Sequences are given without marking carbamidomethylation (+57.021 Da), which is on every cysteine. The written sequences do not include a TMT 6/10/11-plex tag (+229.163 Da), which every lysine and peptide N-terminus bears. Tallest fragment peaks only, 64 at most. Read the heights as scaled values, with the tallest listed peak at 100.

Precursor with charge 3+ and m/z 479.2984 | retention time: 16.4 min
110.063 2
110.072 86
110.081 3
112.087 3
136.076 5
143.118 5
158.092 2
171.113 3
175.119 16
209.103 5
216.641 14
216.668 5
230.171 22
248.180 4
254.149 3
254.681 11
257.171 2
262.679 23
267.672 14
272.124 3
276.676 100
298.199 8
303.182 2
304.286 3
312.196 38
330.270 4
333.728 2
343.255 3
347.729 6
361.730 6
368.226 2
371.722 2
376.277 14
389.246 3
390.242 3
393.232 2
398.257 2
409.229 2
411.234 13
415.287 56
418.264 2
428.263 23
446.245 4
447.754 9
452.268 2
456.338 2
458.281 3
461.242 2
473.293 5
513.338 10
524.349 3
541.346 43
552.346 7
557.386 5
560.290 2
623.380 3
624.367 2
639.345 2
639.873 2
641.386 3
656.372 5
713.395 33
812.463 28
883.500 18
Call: LLTHTQHK, 0.99
Modifications: only the fixed ones
Molecular formula: C59[13C]8H112N16[15N]2O16
Theoretical neutral mass: 1434.8713 Da
Precursor error: +1.5 ppm
Matched intensity: 24%
Bond coverage: 7 of 7
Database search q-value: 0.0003
Organism: Rattus norvegicus
Stretches of unproven order: none
Ions assigned: 110.07 is immonium H, 230.17 is whole tag, 257.17 is y2^2+, 343.26 is b1, 347.73 is b4^2+, 371.72 is y4^2+, 376.28 is y1, 389.25 is b5-18^2+, 398.26 is b5^2+, 456.34 is b2, 473.29 is prec-18^3+, 513.34 is y2, 557.39 is b3, 623.38 is y3-18, 624.37 is y3-17, 641.39 is y3

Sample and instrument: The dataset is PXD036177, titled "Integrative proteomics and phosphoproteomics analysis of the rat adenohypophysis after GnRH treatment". Sample species: Rattus norvegicus. Recorded for this sample: material: adenohypophysis; multiplexed conditions: negative control and GnRH (gonadorelin) treated. Protein digestion was performed with trypsin. Instrument and fragmentation method: Q Exactive HF, HCD.